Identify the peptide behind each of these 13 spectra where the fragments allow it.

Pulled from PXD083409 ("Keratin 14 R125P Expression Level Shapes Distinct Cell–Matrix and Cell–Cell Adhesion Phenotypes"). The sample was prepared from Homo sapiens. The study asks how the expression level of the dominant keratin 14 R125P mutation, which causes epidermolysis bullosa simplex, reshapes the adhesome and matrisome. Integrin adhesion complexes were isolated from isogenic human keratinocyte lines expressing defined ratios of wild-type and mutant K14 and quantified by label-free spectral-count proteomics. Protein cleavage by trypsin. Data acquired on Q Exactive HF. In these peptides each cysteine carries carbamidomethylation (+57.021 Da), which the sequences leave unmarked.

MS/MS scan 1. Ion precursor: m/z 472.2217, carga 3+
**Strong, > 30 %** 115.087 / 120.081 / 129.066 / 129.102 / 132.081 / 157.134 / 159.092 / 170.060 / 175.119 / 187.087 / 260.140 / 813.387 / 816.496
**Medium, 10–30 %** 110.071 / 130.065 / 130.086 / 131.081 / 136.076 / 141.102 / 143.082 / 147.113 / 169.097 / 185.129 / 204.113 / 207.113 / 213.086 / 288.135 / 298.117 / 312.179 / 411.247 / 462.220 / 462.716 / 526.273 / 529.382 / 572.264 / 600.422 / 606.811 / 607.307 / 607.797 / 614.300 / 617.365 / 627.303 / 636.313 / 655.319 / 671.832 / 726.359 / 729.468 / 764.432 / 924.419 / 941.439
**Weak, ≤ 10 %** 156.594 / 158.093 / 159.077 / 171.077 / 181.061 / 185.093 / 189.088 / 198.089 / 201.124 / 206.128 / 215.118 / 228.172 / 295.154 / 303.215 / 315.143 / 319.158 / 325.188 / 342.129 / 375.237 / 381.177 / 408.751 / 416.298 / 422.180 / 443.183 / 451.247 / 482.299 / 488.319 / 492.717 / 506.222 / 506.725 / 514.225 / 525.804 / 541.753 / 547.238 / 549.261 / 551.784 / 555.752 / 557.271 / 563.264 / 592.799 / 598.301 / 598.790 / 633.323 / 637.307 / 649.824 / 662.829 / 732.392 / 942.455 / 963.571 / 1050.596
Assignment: TWWQSAEDVHR
ID confidence: confident
Lower-ranked matches: none
Ion assignments: 175.119 y1, 312.179 y2, 156.594 y2(2+), 411.247 y3, 206.128 y3(2+), 526.273 y4, 655.319 y5, 726.359 y6, 813.387 y7, 941.439 y8, 288.135 b2, 158.093 y1-NH3, 295.154 y2-NH3, 637.307 y5-H2O, 319.158 y5-H2O(2+), 924.419 y8-NH3, 462.220 y8-H2O(2+), 462.716 y8-NH3(2+), 555.752 y9-NH3(2+), 260.140 a2, 110.071 imm. H, 159.092 imm. W

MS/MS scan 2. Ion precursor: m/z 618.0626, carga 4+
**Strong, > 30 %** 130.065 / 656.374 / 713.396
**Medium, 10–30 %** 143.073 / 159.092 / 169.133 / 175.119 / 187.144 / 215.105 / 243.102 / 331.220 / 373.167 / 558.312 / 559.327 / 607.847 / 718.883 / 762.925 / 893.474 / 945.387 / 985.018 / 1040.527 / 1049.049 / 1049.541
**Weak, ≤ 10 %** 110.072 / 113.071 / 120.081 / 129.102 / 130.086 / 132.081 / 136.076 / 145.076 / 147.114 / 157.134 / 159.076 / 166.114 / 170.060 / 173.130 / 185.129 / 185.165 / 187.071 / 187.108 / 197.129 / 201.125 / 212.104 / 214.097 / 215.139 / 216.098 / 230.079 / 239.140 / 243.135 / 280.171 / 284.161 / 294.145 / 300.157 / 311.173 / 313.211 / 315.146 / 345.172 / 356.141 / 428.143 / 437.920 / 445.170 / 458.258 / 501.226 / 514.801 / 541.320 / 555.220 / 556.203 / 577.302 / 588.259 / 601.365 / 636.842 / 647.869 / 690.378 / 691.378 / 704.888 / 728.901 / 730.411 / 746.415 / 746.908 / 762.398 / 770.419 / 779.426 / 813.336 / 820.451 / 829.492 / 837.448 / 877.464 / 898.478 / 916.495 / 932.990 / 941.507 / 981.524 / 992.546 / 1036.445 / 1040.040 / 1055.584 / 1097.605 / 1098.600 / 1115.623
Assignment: WWQSQNDVNPVSLQLDLDRR
ID confidence: confident
Lower-ranked matches: none
Ion assignments: 175.119 y1, 331.220 y2, 166.114 y2(2+), 559.327 y4, 280.171 y4(2+), 458.258 y7(2+), 514.801 y8(2+), 1115.623 y9, 558.312 y9(2+), 607.847 y10(2+), 656.374 y11(2+), 437.920 y11(3+), 713.396 y12(2+), 762.925 y13(2+), 820.451 y14(2+), 877.464 y15(2+), 941.507 y16(2+), 985.018 y17(2+), 1049.049 y18(2+), 373.167 b2, 501.226 b3, 588.259 b4, 945.387 b7, 313.211 y2-H2O, 541.320 y4-H2O, 770.419 y6-NH3, 898.478 y7-NH3, 1097.605 y9-H2O, 1098.600 y9-NH3, 647.869 y11-NH3(2+), 704.888 y12-NH3(2+), 932.990 y16-NH3(2+), 1040.040 y18-H2O(2+), 1040.527 y18-NH3(2+), 813.336 b6-NH3, 345.172 a2, 169.133 int(PV-CO), 173.130 int(SL-CO), 187.108 int(VS), 197.129 int(PV), 201.125 int(SL), 212.104 int(NP), 215.105 int(DV), 216.098 int(QS), 230.079 int(ND), 284.161 int(PVS), 311.173 int(VNP), 315.146 int(WQ), 445.170 int(SQND), 159.092 imm. W, 1049.541 y18(2+) iso1

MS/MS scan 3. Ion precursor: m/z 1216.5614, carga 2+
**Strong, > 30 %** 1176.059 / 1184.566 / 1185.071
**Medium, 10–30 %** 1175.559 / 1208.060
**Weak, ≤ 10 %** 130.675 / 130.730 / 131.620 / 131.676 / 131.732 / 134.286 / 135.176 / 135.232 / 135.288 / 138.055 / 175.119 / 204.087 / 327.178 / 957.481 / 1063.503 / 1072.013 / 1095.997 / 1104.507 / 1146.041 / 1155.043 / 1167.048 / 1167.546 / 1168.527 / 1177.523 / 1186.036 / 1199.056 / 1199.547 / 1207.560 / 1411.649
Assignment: QPHNYYSHRVENVASSSGPM[Oxidation]R
ID confidence: possible
Lower-ranked matches: none
Ion assignments: 175.119 y1, 1411.649 b11, 957.481 y10-CH4SO, 1184.566 prec-CH4SO(2+), 1207.560 prec-H2O(2+), 1208.060 prec-NH3(2+), 1185.071 prec-CH4SO(2+) iso1

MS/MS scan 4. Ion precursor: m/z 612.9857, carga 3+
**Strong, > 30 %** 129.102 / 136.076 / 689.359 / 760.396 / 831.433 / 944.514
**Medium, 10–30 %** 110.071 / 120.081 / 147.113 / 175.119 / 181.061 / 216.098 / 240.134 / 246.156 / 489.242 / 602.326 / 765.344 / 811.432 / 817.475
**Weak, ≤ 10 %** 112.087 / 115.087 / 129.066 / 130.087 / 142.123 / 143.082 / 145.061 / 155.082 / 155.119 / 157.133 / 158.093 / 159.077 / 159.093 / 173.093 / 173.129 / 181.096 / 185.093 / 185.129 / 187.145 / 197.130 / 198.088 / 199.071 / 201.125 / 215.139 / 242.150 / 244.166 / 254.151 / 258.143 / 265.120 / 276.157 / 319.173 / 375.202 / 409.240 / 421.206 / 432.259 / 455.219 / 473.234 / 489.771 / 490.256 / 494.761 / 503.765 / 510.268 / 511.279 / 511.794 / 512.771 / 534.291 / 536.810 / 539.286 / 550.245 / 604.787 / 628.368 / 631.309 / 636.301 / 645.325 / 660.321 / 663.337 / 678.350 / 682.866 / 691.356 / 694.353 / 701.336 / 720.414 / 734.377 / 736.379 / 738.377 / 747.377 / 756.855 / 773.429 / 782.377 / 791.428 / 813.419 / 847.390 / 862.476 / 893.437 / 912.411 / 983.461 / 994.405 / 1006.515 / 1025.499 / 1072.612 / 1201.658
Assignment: SQKEYEKLAASLNEAR
ID confidence: confident
Lower-ranked matches: none
Ion assignments: 175.119 y1, 246.156 y2, 375.202 y3, 489.242 y4, 602.326 y5, 689.359 y6, 760.396 y7, 831.433 y8, 944.514 y9, 1072.612 y10, 536.810 y10(2+), 1201.658 y11, 682.866 y12(2+), 811.432 y14(2+), 216.098 b2, 473.234 b4, 636.301 b5, 765.344 b6, 893.437 b7, 1006.515 b8, 503.765 b8(2+), 539.286 b9(2+), 158.093 y1-NH3, 813.419 y8-H2O, 738.377 y13-H2O(2+), 198.088 b2-H2O, 199.071 b2-NH3, 494.761 b8-H2O(2+), 115.087 int(AA-CO), 143.082 int(AA), 157.133 int(LA-CO), 159.077 int(AS), 173.129 int(SL-CO), 185.129 int(LA), 201.125 int(SL), 240.134 int(KE-H2O), 258.143 int(KE), 421.206 int(KEY), 534.291 int(YEKL), 112.087 imm. R-NH3, 136.076 imm. Y

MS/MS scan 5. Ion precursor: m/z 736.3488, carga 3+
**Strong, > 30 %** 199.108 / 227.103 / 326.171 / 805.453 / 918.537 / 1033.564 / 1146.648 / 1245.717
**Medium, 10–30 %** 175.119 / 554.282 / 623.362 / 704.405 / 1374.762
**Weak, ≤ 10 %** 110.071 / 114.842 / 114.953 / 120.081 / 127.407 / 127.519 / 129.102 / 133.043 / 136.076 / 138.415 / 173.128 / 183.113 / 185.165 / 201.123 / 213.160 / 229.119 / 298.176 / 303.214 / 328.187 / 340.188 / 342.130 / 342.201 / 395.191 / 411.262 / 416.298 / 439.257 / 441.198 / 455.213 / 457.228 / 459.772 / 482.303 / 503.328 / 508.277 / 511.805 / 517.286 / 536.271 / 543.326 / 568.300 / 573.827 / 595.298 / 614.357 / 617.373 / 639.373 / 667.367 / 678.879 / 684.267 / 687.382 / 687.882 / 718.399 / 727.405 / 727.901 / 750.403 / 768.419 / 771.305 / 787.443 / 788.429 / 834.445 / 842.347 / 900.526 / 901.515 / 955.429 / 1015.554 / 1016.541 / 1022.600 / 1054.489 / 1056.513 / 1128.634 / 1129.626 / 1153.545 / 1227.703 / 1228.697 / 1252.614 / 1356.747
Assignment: VTWAHPEFGQVLASCSFDR
ID confidence: probable
Lower-ranked matches: none
Ion assignments: 175.119 y1, 684.267 y5, 771.305 y6, 842.347 y7, 955.429 y8, 1054.489 y9, 201.123 b2, 595.298 b5, 1153.545 b10, 1252.614 b11, 183.113 b2-H2O, 173.128 a2, 110.071 imm. H, 120.081 imm. F, 133.043 imm. C(cam)

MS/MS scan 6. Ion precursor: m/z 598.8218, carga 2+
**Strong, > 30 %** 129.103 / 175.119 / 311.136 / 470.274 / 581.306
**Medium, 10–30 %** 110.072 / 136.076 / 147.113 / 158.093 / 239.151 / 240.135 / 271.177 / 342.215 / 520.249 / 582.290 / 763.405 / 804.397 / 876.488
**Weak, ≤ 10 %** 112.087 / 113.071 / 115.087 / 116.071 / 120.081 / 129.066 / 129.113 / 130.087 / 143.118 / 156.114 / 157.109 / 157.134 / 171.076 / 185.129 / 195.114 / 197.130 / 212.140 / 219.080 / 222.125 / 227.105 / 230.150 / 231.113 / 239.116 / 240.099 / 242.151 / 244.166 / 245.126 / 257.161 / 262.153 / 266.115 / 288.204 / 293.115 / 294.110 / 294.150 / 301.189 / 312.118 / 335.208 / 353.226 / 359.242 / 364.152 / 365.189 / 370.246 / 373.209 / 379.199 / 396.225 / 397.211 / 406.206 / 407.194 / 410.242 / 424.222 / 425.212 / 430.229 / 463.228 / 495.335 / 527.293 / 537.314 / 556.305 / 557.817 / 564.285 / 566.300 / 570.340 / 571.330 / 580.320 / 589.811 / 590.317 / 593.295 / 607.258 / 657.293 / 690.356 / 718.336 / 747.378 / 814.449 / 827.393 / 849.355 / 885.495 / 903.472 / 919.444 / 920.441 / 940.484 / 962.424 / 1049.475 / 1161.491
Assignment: QKLGIYEAM[Oxidation]K
ID confidence: probable
Lower-ranked matches: none
Ion assignments: 147.113 y1, 294.150 y2, 365.189 y3, 657.293 y5, 827.393 y7, 940.484 y8, 257.161 b2, 370.246 b3, 129.103 y1-H2O, 130.087 y1-NH3, 230.150 y2-CH4SO, 301.189 y3-CH4SO, 430.229 y4-CH4SO, 593.295 y5-CH4SO, 763.405 y7-CH4SO, 876.488 y8-CH4SO, 239.151 b2-H2O, 240.135 b2-NH3, 410.242 b4-NH3, 814.449 b7-H2O, 136.076 imm. Y

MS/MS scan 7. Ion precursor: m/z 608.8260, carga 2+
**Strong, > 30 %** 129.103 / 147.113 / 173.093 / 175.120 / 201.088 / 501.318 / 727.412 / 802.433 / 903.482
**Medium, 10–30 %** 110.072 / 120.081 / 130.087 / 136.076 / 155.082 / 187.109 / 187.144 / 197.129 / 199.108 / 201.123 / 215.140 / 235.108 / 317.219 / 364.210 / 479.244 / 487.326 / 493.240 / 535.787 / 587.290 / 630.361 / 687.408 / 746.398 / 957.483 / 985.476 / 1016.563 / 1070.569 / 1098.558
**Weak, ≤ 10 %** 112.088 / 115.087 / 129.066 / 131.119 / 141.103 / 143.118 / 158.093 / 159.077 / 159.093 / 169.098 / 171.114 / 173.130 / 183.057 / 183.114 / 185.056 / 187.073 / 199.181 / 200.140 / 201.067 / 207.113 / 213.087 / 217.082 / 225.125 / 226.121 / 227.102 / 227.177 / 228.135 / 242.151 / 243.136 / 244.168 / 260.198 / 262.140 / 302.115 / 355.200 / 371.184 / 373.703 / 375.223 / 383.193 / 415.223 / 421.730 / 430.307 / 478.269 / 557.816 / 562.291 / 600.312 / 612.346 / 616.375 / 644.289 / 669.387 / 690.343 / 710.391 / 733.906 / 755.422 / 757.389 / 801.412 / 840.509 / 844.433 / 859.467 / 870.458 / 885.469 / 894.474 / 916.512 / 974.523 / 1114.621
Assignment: AEITDAEGLGLK
ID confidence: confident
Lower-ranked matches: none
Ion assignments: 147.113 y1, 260.198 y2, 317.219 y3, 430.307 y4, 487.326 y5, 616.375 y6, 687.408 y7, 802.433 y8, 903.482 y9, 1016.563 y10, 201.088 b2, 415.223 b4, 129.103 y1-H2O, 130.087 y1-NH3, 885.469 y9-H2O, 173.093 a2, 600.312 prec-NH3(2+), 228.135 int(GLG)

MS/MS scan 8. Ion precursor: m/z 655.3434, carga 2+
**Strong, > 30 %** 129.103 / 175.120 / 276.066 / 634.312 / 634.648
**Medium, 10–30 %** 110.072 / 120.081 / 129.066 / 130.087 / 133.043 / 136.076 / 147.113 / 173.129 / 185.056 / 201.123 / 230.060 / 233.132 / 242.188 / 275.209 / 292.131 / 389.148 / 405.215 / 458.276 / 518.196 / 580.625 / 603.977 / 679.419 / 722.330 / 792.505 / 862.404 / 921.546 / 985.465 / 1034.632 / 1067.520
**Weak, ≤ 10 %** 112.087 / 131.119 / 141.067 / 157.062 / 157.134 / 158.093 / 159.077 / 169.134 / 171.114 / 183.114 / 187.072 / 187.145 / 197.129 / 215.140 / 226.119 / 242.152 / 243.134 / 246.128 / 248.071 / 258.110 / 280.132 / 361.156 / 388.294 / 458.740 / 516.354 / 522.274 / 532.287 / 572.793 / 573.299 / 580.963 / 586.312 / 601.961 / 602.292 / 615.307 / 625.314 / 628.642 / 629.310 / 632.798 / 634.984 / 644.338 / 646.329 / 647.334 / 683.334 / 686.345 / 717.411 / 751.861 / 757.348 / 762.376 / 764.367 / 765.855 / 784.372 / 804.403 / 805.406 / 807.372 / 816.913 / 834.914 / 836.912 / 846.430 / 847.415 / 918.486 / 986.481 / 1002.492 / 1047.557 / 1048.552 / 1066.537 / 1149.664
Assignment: CDLEIYQLKK
ID confidence: confident
Lower-ranked matches: none
Ion assignments: 147.113 y1, 275.209 y2, 388.294 y3, 516.354 y4, 679.419 y5, 792.505 y6, 921.546 y7, 1034.632 y8, 1149.664 y9, 276.066 b2, 389.148 b3, 518.196 b4, 129.103 y1-H2O, 130.087 y1-NH3, 133.043 a1, 248.071 a2, 361.156 a3, 405.215 int(IYQ), 136.076 imm. Y

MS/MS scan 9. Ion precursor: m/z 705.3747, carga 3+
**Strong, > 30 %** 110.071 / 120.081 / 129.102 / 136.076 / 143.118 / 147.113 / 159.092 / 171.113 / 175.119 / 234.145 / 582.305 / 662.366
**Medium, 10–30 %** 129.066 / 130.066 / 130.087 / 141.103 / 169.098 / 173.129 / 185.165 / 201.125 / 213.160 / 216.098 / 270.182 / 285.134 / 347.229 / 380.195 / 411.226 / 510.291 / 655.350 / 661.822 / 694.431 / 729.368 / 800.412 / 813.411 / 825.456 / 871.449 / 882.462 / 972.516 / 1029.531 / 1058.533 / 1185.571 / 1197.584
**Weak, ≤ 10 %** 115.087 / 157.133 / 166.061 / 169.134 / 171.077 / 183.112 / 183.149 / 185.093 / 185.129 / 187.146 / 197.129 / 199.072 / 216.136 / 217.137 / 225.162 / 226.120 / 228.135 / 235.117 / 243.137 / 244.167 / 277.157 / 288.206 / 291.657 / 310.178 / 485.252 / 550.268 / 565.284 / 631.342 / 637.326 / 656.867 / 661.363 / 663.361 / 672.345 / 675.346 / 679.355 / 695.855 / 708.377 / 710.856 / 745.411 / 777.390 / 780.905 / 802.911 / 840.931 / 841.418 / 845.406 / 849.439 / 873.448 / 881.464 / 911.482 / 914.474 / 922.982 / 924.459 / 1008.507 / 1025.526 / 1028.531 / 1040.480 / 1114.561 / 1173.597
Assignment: GLVFHTGTKNSFMALYLSK
ID confidence: confident
Lower-ranked matches: none
Ion assignments: 147.113 y1, 234.145 y2, 347.229 y3, 510.291 y4, 825.456 y7, 972.516 y8, 1173.597 y10, 780.905 y14(2+), 849.439 y15(2+), 922.982 y16(2+), 171.113 b2, 270.182 b3, 655.350 b6, 710.856 b13(2+), 802.911 b15(2+), 129.102 y1-H2O, 130.087 y1-NH3, 216.136 y2-H2O, 840.931 y15-NH3(2+), 143.118 a2, 157.133 int(AL-CO), 173.129 int(LS-CO), 183.112 int(LS-H2O), 185.129 int(AL), 185.165 int(LV-CO), 201.125 int(LS), 213.160 int(LV), 277.157 int(LY), 285.134 int(FH), 485.252 int(VFHT), 110.071 imm. H, 120.081 imm. F, 136.076 imm. Y

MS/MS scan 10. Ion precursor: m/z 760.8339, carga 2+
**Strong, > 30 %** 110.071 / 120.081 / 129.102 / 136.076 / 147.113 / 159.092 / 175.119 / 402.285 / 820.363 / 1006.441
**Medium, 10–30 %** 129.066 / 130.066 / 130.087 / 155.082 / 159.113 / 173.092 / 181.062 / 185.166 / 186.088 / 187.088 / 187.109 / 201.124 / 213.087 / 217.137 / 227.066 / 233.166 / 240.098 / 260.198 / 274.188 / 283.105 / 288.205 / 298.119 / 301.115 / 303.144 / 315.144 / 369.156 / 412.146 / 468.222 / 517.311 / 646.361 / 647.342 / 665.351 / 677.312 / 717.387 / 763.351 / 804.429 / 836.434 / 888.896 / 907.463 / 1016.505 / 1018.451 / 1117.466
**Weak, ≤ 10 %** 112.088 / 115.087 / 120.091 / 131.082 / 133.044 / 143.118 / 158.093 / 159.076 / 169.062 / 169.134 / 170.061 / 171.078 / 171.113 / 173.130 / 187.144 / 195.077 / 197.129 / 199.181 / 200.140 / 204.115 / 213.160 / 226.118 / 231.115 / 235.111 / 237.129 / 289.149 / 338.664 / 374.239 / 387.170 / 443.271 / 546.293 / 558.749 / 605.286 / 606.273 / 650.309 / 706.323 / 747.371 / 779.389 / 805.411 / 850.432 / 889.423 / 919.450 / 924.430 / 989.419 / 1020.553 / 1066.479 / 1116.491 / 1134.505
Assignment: EAWQWGGCGDNLK
ID confidence: confident
Lower-ranked matches: none
Ion assignments: 147.113 y1, 260.198 y2, 374.239 y3, 546.293 y5, 706.323 y6, 763.351 y7, 820.363 y8, 1006.441 y9, 1134.505 y10, 387.170 b3, 129.102 y1-H2O, 130.087 y1-NH3, 989.419 y9-NH3, 1116.491 y10-H2O, 1117.466 y10-NH3, 558.749 y10-H2O(2+), 369.156 b3-H2O, 173.092 a2, 133.044 imm. C(cam), 159.092 imm. W

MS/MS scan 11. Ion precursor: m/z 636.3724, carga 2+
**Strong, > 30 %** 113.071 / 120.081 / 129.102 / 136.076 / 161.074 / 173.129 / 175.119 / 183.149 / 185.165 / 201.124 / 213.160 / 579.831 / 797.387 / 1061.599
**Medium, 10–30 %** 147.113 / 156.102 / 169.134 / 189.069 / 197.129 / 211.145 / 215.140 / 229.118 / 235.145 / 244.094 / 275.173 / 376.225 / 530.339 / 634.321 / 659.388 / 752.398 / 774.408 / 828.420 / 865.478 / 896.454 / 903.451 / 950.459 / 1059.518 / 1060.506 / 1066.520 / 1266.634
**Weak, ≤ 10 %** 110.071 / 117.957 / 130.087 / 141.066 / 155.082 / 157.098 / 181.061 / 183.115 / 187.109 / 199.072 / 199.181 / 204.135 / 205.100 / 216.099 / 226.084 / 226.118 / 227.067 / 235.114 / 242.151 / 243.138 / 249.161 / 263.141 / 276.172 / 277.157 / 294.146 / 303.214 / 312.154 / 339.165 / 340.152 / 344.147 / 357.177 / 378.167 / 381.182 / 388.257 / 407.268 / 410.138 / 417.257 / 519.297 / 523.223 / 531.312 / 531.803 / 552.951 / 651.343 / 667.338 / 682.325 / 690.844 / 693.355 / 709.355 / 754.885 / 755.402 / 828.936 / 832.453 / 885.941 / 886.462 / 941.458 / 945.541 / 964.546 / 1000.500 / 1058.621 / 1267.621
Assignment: LPPVLTFELSR
ID confidence: confident
Lower-ranked matches: none
Ion assignments: 175.119 y1, 651.343 y5, 752.398 y6, 865.478 y7, 964.546 y8, 1061.599 y9, 579.831 y10(2+), 211.145 b2, 407.268 b4, 634.321 y5-NH3, 183.149 a2, 378.167 int(TFE), 120.081 imm. F

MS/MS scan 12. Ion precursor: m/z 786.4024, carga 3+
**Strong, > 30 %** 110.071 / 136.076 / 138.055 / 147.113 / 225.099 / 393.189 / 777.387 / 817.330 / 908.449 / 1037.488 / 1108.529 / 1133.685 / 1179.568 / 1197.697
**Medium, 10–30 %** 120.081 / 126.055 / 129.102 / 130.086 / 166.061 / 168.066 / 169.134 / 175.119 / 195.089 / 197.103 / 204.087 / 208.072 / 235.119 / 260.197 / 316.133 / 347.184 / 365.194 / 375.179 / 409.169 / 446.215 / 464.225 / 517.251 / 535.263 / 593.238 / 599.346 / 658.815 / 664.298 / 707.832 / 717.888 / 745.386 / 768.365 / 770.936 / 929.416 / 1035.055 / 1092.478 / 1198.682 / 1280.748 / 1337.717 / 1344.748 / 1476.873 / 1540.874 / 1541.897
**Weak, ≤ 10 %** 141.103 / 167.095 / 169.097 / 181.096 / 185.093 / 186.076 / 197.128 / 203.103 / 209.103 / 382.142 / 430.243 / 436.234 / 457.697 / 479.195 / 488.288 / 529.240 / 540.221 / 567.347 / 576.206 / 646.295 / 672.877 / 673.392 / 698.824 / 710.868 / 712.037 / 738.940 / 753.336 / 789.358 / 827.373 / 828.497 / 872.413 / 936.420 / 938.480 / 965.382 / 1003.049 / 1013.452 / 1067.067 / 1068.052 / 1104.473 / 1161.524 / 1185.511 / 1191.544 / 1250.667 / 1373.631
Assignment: SHPAM[Oxidation]YNPVFPM[Oxidation]NNRPIVIK
ID confidence: probable
Lower-ranked matches: none
Ion assignments: 147.113 y1, 260.197 y2, 599.346 y10(2+), 1344.748 y11, 672.877 y11(2+), 1540.874 y13, 770.936 y13(2+), 1067.067 y18(2+), 225.099 b2, 393.189 b4, 540.221 b5, 817.330 b7, 409.169 b7(2+), 457.697 b8(2+), 1013.452 b9, 129.102 y1-H2O, 130.086 y1-NH3, 1133.685 y10-CH4SO, 567.347 y10-CH4SO(2+), 1280.748 y11-CH4SO, 1476.873 y13-CH4SO, 738.940 y13-CH4SO(2+), 1035.055 y18-CH4SO(2+), 375.179 b4-H2O, 753.336 b7-CH4SO, 197.103 a2, 365.194 a4, 316.133 int(PAM[Oxidation]), 382.142 int(AM[Oxidation]Y), 479.195 int(PAM[Oxidation]Y), 593.238 int(PAM[Oxidation]YN), 110.071 imm. H, 120.081 imm. F, 136.076 imm. Y

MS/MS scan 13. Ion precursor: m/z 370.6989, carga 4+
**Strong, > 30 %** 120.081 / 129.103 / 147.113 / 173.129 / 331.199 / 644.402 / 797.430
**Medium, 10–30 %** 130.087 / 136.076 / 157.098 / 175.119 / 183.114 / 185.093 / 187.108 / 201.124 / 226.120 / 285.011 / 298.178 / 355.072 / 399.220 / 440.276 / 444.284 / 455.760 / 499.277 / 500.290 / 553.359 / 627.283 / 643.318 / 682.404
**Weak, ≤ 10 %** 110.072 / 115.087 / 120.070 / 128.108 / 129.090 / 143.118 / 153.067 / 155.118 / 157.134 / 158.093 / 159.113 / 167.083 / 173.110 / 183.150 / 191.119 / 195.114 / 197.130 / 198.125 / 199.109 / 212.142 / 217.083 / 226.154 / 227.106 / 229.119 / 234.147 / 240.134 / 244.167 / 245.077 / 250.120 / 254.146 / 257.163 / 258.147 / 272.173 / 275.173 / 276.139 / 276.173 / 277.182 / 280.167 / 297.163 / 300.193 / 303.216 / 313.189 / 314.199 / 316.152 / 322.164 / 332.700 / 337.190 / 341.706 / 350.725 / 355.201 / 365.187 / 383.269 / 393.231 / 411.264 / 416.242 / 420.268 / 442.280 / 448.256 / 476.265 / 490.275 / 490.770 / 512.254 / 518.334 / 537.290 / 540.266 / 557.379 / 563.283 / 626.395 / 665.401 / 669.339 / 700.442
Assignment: FKMPEM[Oxidation]SIKPQK
ID confidence: possible
Lower-ranked matches: FKM[Oxidation]PEMSIKPQK [unlikely]
The doubt is over which residue is modified.
Ion assignments under the best match: 147.113 y1, 275.173 y2, 700.442 y6, 350.725 y6(2+), 537.290 y9(2+), 276.173 b2, 129.103 y1-H2O, 130.087 y1-NH3, 257.163 y2-H2O, 258.147 y2-NH3, 355.201 y3-NH3, 120.081 imm. F